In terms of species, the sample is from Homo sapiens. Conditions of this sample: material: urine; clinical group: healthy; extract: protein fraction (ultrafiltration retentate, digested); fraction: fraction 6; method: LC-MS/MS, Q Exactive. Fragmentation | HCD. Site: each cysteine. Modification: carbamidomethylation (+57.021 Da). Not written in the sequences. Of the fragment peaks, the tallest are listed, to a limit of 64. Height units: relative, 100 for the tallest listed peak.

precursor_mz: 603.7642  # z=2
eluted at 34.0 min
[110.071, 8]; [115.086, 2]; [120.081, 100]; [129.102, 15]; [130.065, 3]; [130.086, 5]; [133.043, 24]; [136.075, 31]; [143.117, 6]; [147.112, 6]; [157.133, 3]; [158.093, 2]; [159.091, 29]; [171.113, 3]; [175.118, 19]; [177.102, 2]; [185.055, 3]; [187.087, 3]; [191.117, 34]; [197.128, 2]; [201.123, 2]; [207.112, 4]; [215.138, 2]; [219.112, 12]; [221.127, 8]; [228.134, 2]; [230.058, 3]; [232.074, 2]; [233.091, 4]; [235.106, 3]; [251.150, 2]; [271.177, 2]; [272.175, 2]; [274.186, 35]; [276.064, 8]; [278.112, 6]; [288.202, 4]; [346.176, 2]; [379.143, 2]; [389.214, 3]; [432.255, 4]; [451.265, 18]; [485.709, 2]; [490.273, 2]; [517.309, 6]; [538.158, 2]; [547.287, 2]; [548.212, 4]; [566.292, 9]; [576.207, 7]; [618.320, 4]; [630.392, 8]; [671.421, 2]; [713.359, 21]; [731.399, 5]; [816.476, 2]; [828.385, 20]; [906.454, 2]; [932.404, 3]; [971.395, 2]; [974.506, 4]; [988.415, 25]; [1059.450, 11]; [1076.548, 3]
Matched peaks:
175.118: y1+
288.202: y2+
451.265: y3+
566.292: y4+
713.359: y5+
828.385: y6+
988.415: y7+
1059.450: y8+
219.112: b2+
379.143: b3+
158.093: y1-NH3+
271.177: y2-NH3+
971.395: y7-NH3+
485.709: y7-H2O++
191.117: a2+
232.074: int. AC
276.064: int. CD
538.158: int. CDFD
120.081: immonium F
133.043: immonium C(cam)
136.075: immonium Y
Peptide call: FACDFDYLR (99%)
Calculated monoisotopic mass: 1205.5175 Da | Neutral mass: 1205.514 Da